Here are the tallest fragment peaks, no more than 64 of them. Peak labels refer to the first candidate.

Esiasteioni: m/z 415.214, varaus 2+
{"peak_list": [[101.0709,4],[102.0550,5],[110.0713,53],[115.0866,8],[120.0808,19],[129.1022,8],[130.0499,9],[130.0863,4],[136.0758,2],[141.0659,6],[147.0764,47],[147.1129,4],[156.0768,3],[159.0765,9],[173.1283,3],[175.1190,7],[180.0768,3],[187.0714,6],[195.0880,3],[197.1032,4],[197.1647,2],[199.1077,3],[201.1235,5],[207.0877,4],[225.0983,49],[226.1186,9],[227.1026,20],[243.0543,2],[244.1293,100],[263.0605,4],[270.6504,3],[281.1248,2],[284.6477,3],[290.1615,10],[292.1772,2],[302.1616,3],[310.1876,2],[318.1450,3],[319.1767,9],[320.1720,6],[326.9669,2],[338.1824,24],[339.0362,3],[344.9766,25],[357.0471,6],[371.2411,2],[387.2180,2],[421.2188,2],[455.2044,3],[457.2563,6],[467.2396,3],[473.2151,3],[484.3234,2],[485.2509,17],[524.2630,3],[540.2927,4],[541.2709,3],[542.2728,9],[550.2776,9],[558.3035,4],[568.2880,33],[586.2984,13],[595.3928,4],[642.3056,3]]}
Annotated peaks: imm. Q 101.0709; imm. H 110.0713; imm. F 120.0808; y1-NH3 130.0499; y1 147.0764; internal-SI-CO 173.1283; a2 197.1032; internal-TP 199.1077; internal-SI 201.1235; b2-H2O 207.0877; b2 225.0983; y2-H2O 226.1186; y2-NH3 227.1026; y2 244.1293; b5-H2O^2+ 284.6477; a3 310.1876; b3-H2O 320.1720; b3 338.1824; a4 457.2563; b4-H2O 467.2396; b4 485.2509; a5 558.3035; b5-H2O 568.2880; b5 586.2984
Interpretation: HSIFTPQ [0.98]
Mods: none
Explained intensity: 69%
Backbone bonds with an ion: 5 of 6
Protein: Plasminogen (Plg, P20918)
Protein's organism: Mus musculus
Peptide ends: one end was not made by the enzyme
Residues the ladder does not order: H1-S2

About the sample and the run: Organism: Mus musculus. The sample: material: blood plasma. Proteins were cut into peptides with trypsin. Acquired with HCD fragmentation.